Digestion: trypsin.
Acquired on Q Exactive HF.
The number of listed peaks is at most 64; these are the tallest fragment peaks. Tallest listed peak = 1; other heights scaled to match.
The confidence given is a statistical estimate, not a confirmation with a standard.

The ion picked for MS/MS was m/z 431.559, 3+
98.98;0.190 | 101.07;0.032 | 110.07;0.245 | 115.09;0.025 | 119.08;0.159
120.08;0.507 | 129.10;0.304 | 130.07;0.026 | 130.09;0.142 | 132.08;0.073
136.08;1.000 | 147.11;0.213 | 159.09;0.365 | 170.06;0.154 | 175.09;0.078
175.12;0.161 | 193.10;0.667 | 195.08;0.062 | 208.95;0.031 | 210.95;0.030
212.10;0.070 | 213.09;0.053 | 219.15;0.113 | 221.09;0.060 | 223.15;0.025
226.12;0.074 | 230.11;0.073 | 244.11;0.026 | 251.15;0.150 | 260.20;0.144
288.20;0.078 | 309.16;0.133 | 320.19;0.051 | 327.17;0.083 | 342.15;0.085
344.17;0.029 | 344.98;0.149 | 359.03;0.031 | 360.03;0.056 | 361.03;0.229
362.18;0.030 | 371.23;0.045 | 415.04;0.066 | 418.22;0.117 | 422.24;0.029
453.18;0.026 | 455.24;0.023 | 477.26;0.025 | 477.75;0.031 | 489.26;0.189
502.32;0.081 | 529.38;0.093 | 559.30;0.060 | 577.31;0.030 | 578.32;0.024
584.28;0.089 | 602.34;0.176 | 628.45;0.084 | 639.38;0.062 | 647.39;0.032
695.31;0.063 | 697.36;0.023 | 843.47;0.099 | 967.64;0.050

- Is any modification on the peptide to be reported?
  None to report.

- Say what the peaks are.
  147.11 y1, 260.20 y2, 502.32 y4, 639.38 y5, 320.19 y5^2, 843.47 y7, 422.24 y7^2, 221.09 b2, 129.10 y1-H2O, 130.09 y1-NH3, 371.23 y3-H2O, 477.26 y8-H2O^2, 477.75 y8-NH3^2, 193.10 a2, 212.10 int TQ-H2O, 230.11 int TQ, 342.15 int GFH, 455.24 int GFHL, 101.07 imm(Q), 110.07 imm(H), 120.08 imm(F), 136.08 imm(Y)

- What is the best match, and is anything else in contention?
  1. GYTQGFHLELK (99%)
Probably mixed in: IHPQTIIAGWR/3 at m/z 431.25, with 175.12 y1, 251.15 b2, 418.22 y3, 489.26 y4, 577.31 b5, 602.34 y5